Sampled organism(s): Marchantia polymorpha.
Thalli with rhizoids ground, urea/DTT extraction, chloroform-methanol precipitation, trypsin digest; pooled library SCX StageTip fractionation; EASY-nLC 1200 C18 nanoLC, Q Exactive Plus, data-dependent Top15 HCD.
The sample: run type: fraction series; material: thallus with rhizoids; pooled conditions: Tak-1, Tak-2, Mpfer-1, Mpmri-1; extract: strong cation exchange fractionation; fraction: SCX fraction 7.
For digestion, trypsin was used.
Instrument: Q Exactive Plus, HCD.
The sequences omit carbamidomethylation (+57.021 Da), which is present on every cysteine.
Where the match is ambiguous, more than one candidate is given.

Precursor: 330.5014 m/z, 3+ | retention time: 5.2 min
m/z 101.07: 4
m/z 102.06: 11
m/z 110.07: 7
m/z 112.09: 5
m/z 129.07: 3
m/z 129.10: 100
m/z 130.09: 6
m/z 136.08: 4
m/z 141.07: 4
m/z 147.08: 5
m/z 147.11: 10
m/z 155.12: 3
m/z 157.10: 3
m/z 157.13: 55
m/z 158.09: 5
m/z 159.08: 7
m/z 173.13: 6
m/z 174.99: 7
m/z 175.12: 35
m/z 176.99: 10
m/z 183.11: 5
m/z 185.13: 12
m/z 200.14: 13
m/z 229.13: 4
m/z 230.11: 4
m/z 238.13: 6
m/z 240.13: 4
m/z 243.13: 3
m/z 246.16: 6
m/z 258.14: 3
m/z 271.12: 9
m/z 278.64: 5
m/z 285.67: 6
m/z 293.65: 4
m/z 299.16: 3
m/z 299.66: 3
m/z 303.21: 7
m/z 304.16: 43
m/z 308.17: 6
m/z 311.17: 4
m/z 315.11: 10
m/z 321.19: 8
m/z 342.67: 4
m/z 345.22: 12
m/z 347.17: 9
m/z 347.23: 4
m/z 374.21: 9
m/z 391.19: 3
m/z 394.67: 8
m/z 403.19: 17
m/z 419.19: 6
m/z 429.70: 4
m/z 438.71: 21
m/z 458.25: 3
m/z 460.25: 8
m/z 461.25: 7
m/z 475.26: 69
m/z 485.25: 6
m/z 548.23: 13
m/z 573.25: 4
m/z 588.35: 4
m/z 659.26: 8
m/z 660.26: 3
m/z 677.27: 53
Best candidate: LAKEEDER 99%
Theoretical neutral mass: 988.4825 Da
Explained intensity: 40%
Bonds covered: 7 of 7
Source protein: Uncharacterized protein (AXG93_2294s1060, A0A176WG70)
Organism: Marchantia polymorpha
Observed mass: 988.482 Da
Peaks accounted for: 102.06 [immonium E], 112.09 [immonium R-NH3], 157.13 [a2], 158.09 [y1-NH3], 175.12 [y1], 185.13 [b2], 304.16 [y2], 394.67 [y6-NH3²⁺], 403.19 [y6²⁺], 419.19 [y3], 429.70 [y7-H2O²⁺], 438.71 [y7²⁺], 548.23 [y4], 659.26 [y5-H2O], 677.27 [y5]